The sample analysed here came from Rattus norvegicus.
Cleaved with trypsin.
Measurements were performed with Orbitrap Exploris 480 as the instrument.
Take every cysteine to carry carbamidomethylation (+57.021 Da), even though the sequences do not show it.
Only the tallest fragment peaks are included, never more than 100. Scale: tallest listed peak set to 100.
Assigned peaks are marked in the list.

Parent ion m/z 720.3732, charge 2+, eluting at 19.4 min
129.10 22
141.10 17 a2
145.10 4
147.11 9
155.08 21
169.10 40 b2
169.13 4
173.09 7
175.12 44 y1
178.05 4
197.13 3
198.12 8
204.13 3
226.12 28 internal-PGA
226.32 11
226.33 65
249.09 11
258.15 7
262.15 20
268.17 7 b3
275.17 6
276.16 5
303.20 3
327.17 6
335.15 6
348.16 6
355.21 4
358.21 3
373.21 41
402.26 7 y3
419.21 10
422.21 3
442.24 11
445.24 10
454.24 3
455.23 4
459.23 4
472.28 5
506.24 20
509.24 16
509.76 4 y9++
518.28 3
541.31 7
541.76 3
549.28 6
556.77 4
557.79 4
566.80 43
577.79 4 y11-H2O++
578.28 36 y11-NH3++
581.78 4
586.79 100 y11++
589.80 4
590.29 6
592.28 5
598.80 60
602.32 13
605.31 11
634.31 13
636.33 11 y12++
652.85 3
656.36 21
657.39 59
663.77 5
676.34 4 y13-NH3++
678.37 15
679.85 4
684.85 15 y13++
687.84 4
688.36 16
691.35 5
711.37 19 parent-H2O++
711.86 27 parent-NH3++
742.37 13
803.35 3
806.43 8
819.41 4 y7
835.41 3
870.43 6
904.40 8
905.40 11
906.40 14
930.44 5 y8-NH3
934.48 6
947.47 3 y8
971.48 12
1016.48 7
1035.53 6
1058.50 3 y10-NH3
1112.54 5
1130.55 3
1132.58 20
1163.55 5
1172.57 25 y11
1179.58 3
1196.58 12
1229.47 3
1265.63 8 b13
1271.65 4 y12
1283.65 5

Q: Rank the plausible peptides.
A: APVPGAQNSSEARR, 99%

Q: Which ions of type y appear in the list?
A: y1, y3, y7, y8, y9, y11, y12 and y13.

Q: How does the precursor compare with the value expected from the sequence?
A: Since the calculated m/z is 720.3711, the error works out to +2.9 ppm.

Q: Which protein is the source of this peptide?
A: Stomatin-like protein 2, mitochondrial (Stoml2, Q4FZT0), residues 322 to 335.